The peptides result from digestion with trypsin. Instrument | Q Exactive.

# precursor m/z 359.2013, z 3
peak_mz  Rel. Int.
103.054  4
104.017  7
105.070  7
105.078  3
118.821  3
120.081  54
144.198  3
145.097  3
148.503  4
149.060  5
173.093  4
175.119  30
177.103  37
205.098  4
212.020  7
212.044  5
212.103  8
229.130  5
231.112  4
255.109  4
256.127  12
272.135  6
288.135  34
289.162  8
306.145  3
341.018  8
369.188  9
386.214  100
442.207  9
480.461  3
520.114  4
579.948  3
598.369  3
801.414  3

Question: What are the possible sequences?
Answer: GFTATVIPNR
Confidence: 99%

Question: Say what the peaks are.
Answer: 386.21 -> y_3, 120.08 -> immonium F, 177.10 -> a_2, 288.14 -> b_3-H2O, 175.12 -> y_1, 369.19 -> y_3-NH3, 212.10 -> int(PN), 289.16 -> y_2, 272.14 -> y_2-NH3, 205.10 -> b_2, 173.09 -> int(TA), 145.10 -> int(TA-CO), 598.37 -> y_5, 306.15 -> b_3

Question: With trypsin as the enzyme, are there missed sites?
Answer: None present.

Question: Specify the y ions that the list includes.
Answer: y1, y2, y3 and y5.